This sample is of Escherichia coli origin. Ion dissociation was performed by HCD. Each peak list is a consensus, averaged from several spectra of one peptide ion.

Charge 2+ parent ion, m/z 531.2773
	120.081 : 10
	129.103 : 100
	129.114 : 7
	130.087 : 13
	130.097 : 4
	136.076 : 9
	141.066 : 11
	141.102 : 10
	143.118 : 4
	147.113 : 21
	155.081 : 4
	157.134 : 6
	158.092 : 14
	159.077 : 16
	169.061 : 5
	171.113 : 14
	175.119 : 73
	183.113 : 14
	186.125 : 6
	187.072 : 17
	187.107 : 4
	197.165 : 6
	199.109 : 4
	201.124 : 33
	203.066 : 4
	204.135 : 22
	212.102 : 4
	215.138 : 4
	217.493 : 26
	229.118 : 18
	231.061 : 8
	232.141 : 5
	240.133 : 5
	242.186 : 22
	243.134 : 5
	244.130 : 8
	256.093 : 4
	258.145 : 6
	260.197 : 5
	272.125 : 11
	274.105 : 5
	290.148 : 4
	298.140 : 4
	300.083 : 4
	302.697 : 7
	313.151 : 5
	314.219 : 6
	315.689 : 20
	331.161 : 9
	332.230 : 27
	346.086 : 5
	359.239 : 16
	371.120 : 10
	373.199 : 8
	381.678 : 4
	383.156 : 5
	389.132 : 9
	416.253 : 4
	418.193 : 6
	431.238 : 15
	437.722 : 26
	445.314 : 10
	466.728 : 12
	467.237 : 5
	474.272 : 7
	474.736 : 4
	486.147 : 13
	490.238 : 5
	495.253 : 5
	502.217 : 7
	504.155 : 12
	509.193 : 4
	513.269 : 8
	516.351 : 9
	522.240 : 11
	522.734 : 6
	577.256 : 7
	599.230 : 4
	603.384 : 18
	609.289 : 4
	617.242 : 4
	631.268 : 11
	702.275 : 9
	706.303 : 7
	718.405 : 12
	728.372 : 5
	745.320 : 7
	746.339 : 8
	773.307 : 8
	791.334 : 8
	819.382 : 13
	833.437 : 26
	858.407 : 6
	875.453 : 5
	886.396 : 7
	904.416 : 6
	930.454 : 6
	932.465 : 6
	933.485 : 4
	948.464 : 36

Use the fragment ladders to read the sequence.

The neutral mass of the precursor (m/z 531.2773, 2+) is 1060.540 Da.

From a start of water plus a proton (19.018), the y ions read from the C-terminal end:
y1 147.113: +128.095 = K
y2 204.135: +57.022 = G
y3 332.230: +128.095 = K
y4 445.314: +113.084 = L/I
y5 516.351: +71.037 = A
y6 603.384: +87.033 = S
y7 718.405: +115.021 = D
y8 833.437: +115.032 = D
y9 948.464: +115.027 = D
Intact peptide (MH+) less the final y ion: 113.08 = L/I

Here is the b series, read from the N-terminus and starting from a proton (1.007):
b2 229.118: +228.111 = maybe D + L/I, or E + V, or M + P; order not shown
b 617.242: +388.124 = residues not identified by this step

The peptide comes out as IDDDSALKGK, calculated mass 1060.540 Da. The ladders do not distinguish L from I.

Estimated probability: 0.99
Assigned peaks:
ion	m/z
y1-H2O+	129.103
y9+	948.464
a2+	201.124
y3+	332.230
y8+	833.437
y2+	204.135
y1+	147.113
b2+	229.118
y6+	603.384
y1-NH3+	130.087
y7+	718.405
y4+	445.314
y5+	516.351
int(DDSA)	389.132
y9-H2O+	930.454
y2-H2O+	186.125
y3-H2O+	314.219
int(DSA)	274.105
int(DDD)	346.086
b6-H2O+	599.230
int(DSA-H2O)	256.093
y2-NH3+	187.107
b6+	617.242
y9++	474.736